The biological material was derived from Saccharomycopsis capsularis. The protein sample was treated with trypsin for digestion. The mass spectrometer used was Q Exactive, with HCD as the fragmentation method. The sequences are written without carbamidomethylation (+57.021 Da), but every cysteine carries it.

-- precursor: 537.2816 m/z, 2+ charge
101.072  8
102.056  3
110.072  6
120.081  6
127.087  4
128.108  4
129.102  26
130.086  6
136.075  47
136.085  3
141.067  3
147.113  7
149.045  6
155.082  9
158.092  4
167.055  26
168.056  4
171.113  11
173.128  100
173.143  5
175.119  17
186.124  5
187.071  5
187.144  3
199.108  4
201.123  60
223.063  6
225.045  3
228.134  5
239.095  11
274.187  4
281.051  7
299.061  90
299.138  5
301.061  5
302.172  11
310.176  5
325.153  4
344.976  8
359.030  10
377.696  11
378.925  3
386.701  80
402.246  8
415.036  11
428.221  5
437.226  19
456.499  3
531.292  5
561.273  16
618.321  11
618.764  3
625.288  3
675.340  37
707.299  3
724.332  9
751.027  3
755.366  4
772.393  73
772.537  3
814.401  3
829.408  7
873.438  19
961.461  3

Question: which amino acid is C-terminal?
Arginine, written R.

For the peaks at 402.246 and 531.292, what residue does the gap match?
gap=129.046; residue=glutamate (E); residue mass=129.043

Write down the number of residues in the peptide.
The peptide is 10 residues long.

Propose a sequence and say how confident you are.
TVTPGSEQVR, secure, 99%

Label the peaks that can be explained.
- 173.128: a2
- 386.701: y7++
- 772.393: y7
- 201.123: b2
- 675.340: y6
- 437.226: y8++
- 873.438: y8
- 175.119: y1
- 171.113: int. TP-CO
- 302.172: b3
- 377.696: y7-H2O++
- 618.321: y5
- 155.082: int. PG
- 402.246: y3
- 101.072: imm Q
- 531.292: y4
- 428.221: y8-H2O++
- 228.134: int. QV
- 158.092: y1-NH3
- 755.366: y7-NH3
- 199.108: int. TP
- 274.187: y2
- 127.087: int. PG-CO
- 102.056: imm E